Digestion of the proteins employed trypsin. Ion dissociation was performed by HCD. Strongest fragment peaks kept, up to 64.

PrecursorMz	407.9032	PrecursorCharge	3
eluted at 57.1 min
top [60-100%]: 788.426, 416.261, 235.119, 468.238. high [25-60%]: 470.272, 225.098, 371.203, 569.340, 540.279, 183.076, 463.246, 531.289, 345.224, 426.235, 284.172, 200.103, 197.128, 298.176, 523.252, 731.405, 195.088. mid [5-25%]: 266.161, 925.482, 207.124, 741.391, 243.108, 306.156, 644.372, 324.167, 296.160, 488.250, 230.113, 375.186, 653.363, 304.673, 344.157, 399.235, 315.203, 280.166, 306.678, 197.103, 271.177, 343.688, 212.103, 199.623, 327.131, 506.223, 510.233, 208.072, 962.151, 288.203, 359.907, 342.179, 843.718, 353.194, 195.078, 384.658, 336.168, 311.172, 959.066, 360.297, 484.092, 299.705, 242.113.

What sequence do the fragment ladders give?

At charge 3+, a precursor m/z of 407.9032 gives a neutral mass of 1220.688 Da.

y ions, from the C-terminus, starting at water plus a proton (19.018):
y2 284.172: +265.154 = tentatively H + K, order unknown
y3 371.203: +87.031 = S
y4 470.272: +99.069 = V
y5 569.340: +99.068 = V
Gap from the last y ion to MH+: 652.36 = a gap, left open

Starting from a proton (1.007), the b series reads from the N-terminus:
b2 197.128: +196.121 = tentatively P + V, order unknown
b3 298.176: +101.048 = T
b4 426.235: +128.059 = Q
b5 540.279: +114.044 = N
b6 653.363: +113.084 = L/I

Combined: [gap 196.121]TQNLVVS[gap 265.154]. These steps give only the mass of each gap. Mass does not tell L from I, so L stands for either.

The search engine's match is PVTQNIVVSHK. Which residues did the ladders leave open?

PV weighs 196.121, for the gap of 196.121.
HK weighs 265.154, for the gap of 265.154.
The peptide's calculated mass is 1220.688 Da.

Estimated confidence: secure, 99%
Assignments:
197.128	b2
266.161	y2-H2O
280.166	b3-H2O
284.172	y2
298.176	b3
306.156	internal VSH-H2O
324.167	internal VSH
344.157	internal TQN
353.194	y3-H2O
371.203	y3
426.235	b4
470.272	y4
523.252	b5-NH3
540.279	b5
569.340	y5
653.363	b6